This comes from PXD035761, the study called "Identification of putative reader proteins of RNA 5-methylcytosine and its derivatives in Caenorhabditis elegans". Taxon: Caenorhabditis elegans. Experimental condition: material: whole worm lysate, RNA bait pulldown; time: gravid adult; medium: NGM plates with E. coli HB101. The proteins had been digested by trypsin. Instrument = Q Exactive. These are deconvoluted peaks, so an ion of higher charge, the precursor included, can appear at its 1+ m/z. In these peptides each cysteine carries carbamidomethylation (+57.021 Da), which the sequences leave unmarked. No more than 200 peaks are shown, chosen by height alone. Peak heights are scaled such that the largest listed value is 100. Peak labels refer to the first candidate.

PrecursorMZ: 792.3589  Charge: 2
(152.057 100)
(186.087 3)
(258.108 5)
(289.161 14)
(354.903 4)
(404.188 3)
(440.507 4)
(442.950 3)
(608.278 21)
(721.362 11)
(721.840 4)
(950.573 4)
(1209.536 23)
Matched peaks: 289.161 -> y2 +NR, 404.188 -> y3 +D, 608.278 -> y5 +GF, 721.362 -> y6 +I, 1209.536 -> y10, 258.108 -> b3-H2O
Peptide call: TSSVCNDVIGFDNR - 90%
Formula: C64H102N20O25S; Error: -0.8 ppm; Explained intensity: 39%; Bonds covered: 5 of 13; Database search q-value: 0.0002; Protein match: Tr-type G domain-containing protein (slfl-5, Q22174); Position in protein: 216-229; Taxon: Caenorhabditis elegans; Observed mass: 1582.703 Da; Residues the ladder does not order: T1-V4, C5-V8, G10-F11, N13-R14